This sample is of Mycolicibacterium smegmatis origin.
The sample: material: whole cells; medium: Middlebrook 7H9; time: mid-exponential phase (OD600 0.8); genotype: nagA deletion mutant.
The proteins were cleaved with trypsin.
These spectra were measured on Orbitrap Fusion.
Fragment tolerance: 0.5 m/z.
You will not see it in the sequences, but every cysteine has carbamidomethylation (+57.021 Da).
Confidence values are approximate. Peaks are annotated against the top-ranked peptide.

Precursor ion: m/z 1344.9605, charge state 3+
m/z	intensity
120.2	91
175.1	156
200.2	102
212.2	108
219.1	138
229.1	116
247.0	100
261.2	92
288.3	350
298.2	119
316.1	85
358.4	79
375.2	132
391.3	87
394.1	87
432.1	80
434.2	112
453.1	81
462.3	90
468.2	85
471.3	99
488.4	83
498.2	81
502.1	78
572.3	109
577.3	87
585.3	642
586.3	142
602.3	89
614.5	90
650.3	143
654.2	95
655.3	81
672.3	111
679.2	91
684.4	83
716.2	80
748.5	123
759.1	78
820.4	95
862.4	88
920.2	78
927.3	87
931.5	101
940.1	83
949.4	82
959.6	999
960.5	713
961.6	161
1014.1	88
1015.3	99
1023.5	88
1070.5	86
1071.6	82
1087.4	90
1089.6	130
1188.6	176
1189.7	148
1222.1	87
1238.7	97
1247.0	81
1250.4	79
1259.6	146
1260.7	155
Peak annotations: imm. F at 120.2, y(1) at 175.1, b(2) at 219.1, y(2) at 288.3, b(4) at 391.3, y(4)-NH3 at 471.3, y(4) at 488.4, y(5) at 585.3, y(5)+i at 586.3, b(7) at 650.3, y(6) at 748.5, b(9)-H2O at 820.4, y(7) at 862.4, b(10)-NH3 at 949.4, y(8) at 959.6, y(8)+i at 960.5, y(28)³⁺ at 1023.5, y(9)-NH3 at 1070.5, y(10) at 1188.6, y(11) at 1259.6
Best candidate: FAGDSGDGMQLTGDRFTSEAALFGNDLATQPNYPAEIR, highly likely, 90%
Modifications: none
Cleavages seen: 13 of 37
Protein's organism: Mycolicibacterium smegmatis
Observed mass: 4031.860 Da
Order not fixed by the main ion series: F1-A2, G3-D4, S5-D7, G8-Q10, L11-L27, T29-Q30, A35-E36